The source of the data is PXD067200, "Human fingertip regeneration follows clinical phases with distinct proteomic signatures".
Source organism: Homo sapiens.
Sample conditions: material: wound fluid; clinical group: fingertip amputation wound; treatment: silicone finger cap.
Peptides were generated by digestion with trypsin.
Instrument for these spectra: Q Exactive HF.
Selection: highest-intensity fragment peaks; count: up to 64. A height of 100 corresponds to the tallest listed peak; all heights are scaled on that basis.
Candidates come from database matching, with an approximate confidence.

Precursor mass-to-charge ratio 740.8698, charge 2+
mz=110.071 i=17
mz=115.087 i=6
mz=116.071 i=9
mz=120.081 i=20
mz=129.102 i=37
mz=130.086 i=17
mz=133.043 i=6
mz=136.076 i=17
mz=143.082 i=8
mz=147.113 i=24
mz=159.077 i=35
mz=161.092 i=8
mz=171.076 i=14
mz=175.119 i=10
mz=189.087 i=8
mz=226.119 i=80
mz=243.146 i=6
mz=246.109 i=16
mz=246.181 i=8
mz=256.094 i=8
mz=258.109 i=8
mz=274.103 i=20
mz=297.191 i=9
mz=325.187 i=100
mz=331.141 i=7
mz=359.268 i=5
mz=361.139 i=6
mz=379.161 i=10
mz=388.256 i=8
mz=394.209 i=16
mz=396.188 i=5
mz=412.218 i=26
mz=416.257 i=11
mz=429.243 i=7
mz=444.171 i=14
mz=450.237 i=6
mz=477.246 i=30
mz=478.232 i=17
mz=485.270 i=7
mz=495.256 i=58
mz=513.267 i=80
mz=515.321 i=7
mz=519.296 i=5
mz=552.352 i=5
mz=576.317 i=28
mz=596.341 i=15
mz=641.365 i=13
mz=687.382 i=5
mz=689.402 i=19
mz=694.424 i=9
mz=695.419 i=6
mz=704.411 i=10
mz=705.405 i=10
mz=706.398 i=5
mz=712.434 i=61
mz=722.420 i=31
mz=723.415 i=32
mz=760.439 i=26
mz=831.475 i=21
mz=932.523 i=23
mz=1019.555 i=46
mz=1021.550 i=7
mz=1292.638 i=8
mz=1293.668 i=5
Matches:
#1 STSE(+57.02)STAALGC(+57.02)LVK	fair
Labelled peaks:
- y(1)-H2O+, 129.102
- y(1)-NH3+, 130.086
- imm(C(cam)), 133.043
- y(1)+, 147.113
- a(2)+, 161.092
- b(2)-H2O+, 171.076
- b(2)+, 189.087
- y(2)+, 246.181
- b(3)-H2O+, 258.109
- int LGC(+57.02), 331.141
- y(3)+, 359.268
- b(4)-H2O+, 444.171
- y(4)+, 519.296
- y(5)+, 576.317
- y(6)+, 689.402
- y(7)+, 760.439
- y(8)+, 831.475
- y(9)+, 932.523
- y(10)+, 1019.555